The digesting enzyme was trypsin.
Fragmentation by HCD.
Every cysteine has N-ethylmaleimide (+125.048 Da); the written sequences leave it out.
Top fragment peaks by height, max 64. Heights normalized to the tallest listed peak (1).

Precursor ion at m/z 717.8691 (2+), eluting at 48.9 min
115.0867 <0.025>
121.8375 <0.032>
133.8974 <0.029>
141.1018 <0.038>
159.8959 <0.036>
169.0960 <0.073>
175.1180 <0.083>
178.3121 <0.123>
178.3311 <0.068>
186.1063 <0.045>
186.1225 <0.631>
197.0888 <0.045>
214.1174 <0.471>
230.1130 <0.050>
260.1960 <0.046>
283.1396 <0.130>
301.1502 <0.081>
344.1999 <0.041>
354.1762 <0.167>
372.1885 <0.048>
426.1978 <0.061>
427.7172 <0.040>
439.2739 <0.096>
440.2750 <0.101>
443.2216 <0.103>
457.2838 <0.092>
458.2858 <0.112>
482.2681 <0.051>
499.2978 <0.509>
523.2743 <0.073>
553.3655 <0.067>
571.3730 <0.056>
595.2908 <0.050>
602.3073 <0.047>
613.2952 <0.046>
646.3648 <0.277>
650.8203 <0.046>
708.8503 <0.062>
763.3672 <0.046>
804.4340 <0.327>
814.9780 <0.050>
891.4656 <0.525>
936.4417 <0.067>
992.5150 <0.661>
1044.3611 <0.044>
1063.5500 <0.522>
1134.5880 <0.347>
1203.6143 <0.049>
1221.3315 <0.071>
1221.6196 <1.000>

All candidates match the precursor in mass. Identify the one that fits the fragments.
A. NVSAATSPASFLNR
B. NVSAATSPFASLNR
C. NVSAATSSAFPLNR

(C)
Tally of matched b and y ions: 11 for A, 11 for B and 14 for C.

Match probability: 0.99
Labelled peaks:
- y1, 175.1180
- a2, 186.1225
- b2-NH3, 197.0888
- b2, 214.1174
- internal-SAA, 230.1130
- b3-H2O, 283.1396
- b3, 301.1502
- b4-H2O, 354.1762
- b4, 372.1885
- b5-NH3, 426.1978
- b5, 443.2216
- y4-NH3, 482.2681
- y4, 499.2978
- y10-H2O(2+), 523.2743
- y12-H2O(2+), 602.3073
- b7-H2O, 613.2952
- y5, 646.3648
- y7, 804.4340
- y8, 891.4656
- b10, 936.4417
- y9, 992.5150
- y10, 1063.5500
- y11, 1134.5880
- y12-H2O, 1203.6143
- y12, 1221.6196